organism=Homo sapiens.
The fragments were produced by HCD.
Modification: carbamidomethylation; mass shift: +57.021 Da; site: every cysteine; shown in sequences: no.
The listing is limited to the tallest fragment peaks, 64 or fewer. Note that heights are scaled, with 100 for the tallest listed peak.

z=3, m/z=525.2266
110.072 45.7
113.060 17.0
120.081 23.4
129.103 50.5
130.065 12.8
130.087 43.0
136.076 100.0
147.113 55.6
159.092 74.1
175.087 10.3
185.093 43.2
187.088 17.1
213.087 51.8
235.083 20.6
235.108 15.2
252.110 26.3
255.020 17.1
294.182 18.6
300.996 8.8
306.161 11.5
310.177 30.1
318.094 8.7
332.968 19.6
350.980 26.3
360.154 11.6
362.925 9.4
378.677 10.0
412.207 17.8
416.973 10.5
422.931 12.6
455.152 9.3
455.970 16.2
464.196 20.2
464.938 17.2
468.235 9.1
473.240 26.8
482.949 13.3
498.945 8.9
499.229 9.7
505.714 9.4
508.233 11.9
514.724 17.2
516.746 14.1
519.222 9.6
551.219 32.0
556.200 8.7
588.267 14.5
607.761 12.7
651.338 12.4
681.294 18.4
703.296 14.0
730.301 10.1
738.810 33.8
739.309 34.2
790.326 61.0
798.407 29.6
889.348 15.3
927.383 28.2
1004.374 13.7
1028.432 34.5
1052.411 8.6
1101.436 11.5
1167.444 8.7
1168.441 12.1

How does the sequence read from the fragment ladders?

Precursor: m/z 525.2266; charge: 3+; neutral mass: 1572.658 Da.

y series, read from the C-terminus, starting from water plus a proton (19.018):
y1 147.113: +128.095 = K
y2 310.177: +163.064 = Y
y3 473.240: +163.063 = Y
y4 588.267: +115.027 = D
y5 703.296: +115.029 = D
y6 790.326: +87.030 = S
y7 927.383: +137.057 = H
y8 1028.432: +101.049 = T
Mass difference, last y ion to MH+: 545.23 = a gap, not read here

b ladder from the N-terminus, baseline proton = 1.007:
b2 213.087: +212.080 = a gap that fits D + P (order open)
b3 360.154: +147.067 = F
b 1101.436: +741.282 = a gap, not read here
Step from the final b ion to the whole peptide (MH+ - H2O): 454.22 = a gap, not read here

From b 360.154, y 1028.432 and the neutral mass: 186.09 = W

Sequence with mass gaps: [gap 212.080]FWTHSDDYYK.

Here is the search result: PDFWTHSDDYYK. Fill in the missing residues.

PD accounts for the 212.080 gap (calc. 212.080).
The peptide's calculated mass is 1572.652 Da.

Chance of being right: 0.99
Explained peaks: {"110.072": "imm. H", "120.081": "imm. F", "129.103": "y1-H2O+", "130.087": "y1-NH3+", "136.076": "imm. Y", "147.113": "y1+", "159.092": "imm. W", "185.093": "a2+", "213.087": "b2+", "310.177": "y2+", "318.094": "SDD internal", "360.154": "b3+", "455.152": "HSDD internal", "464.196": "y7++", "473.240": "y3+", "505.714": "y8-H2O++", "514.724": "y8++", "519.222": "p-H2O+++", "551.219": "b9++", "588.267": "y4+", "607.761": "y9++", "681.294": "y10++", "703.296": "y5+", "730.301": "y11-NH3++", "738.810": "y11++", "739.309": "y11++ 13C", "790.326": "y6+", "927.383": "y7+", "1028.432": "y8+", "1101.436": "b9+"}